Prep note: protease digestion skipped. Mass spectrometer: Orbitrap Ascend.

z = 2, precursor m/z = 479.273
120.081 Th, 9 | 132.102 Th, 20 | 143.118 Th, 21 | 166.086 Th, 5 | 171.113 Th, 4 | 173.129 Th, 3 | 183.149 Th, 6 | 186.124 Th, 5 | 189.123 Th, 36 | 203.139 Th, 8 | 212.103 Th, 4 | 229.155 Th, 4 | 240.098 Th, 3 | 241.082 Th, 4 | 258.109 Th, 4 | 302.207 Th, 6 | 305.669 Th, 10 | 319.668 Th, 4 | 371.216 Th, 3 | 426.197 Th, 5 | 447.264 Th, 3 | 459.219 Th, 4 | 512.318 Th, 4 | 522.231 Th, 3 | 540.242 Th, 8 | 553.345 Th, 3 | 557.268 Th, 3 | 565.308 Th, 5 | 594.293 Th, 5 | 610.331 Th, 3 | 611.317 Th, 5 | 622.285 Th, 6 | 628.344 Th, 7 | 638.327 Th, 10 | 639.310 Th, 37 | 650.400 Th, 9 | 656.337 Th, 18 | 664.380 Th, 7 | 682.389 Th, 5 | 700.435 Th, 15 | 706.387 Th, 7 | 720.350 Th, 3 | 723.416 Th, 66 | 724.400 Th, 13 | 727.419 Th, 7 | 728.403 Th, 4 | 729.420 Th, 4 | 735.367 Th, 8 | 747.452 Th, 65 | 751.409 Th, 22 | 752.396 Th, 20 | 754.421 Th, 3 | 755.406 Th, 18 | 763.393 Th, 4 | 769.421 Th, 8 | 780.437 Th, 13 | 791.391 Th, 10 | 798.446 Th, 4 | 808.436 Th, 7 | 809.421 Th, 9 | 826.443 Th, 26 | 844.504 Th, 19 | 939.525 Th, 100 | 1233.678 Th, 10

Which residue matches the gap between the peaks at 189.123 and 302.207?
The match is leucine or isoleucine (L/I): gap 113.084, residue mass 113.084.

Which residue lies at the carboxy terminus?
Leucine or isoleucine, i.e. L/I.

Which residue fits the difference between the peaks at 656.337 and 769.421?
They sit 113.084 apart, and that matches leucine or isoleucine (L/I) (residue mass 113.084).

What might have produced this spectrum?
QEGKNVIGL (very strong)

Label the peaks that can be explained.
132.10 y1 | 189.12 y2 | 302.21 y3 | 700.44 y7 | 258.11 b2 | 557.27 b5 | 656.34 b6 | 769.42 b7 | 826.44 b8 | 171.11 y2-H2O | 240.10 b2-H2O | 241.08 b2-NH3 | 426.20 b4-NH3 | 540.24 b5-NH3 | 638.33 b6-H2O | 639.31 b6-NH3 | 319.67 b6-H2O^2 | 751.41 b7-H2O | 752.40 b7-NH3 | 808.44 b8-H2O | 809.42 b8-NH3 | 628.34 a6 | 798.45 a8